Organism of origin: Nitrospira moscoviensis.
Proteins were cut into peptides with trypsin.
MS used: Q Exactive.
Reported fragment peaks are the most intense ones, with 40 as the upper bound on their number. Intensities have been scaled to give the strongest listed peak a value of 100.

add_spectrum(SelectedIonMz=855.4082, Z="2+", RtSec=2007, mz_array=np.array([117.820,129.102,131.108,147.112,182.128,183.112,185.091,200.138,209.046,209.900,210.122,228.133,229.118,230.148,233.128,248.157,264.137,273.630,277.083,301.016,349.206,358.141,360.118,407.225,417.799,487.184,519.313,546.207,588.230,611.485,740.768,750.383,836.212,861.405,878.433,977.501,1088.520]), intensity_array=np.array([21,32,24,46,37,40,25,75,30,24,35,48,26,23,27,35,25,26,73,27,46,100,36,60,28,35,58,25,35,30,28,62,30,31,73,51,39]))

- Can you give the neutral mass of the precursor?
  The value is 1708.802 Da, the product of (m/z − 1.00728) and 2.

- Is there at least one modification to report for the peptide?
  Yes, report oxidation on M3 and carbamidomethylation on C9.

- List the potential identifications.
  QVM[Oxidation]ETQVQC[Carbamidomethyl]AGLTTK
Reliability: confident, 99%
Could also be: nothing close

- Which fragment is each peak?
  358.14 [b3-NH3] | 200.14 [a2] | 878.43 [y8] | 277.08 [internal M[Oxidation]E] | 750.38 [y7] | 519.31 [y5] | 977.50 [y9] | 228.13 [b2] | 349.21 [y3] | 147.11 [y1] | 248.16 [y2] | 487.18 [b4-NH3] | 588.23 [b5-NH3] | 210.12 [b2-H2O] | 129.10 [y1-H2O] | 861.41 [y8-NH3] | 230.15 [y2-H2O]

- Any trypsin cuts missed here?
  It has none.

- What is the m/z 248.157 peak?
  The ion y2 gives the peak at m/z 248.157; it corresponds to the last 2 residues (TK), charge 1+.

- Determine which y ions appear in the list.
  y1, y2, y3, y5, y7, y8 and y9.

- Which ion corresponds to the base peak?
  m/z 358.141 is labelled b3-NH3, which refers to the first 3 residues (QVM), charge 1+ after loss of ammonia.